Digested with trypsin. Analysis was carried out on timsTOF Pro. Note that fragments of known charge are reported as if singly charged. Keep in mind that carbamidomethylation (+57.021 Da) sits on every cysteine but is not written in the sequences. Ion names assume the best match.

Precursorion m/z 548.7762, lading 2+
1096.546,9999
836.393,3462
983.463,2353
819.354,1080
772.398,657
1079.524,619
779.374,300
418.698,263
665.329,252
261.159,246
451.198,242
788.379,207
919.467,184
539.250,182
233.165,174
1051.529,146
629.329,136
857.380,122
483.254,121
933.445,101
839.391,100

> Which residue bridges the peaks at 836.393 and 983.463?
Delta = 147.070; match: phenylalanine (F) (residue mass 147.068).

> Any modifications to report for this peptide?
Yes, it carries hydroxyisobutyrylation on K5 and oxidation on M7.

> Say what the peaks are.
1096.546 → prec
836.393 → y6
983.463 → y7
772.398 → y6-CH4SO
779.374 → y5
418.698 → y6^2
665.329 → y4
261.159 → b2
451.198 → y3
919.467 → y7-CH4SO
233.165 → a2
629.329 → b5-NH3

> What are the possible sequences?
1) IFGNK[+86.0368]EM[+15.9949]R, 90%

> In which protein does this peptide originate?
ADP-ribosylation factor 6 (Arf6, P62331), residues 8 to 15.

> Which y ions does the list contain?
y3, y4, y5, y6 and y7.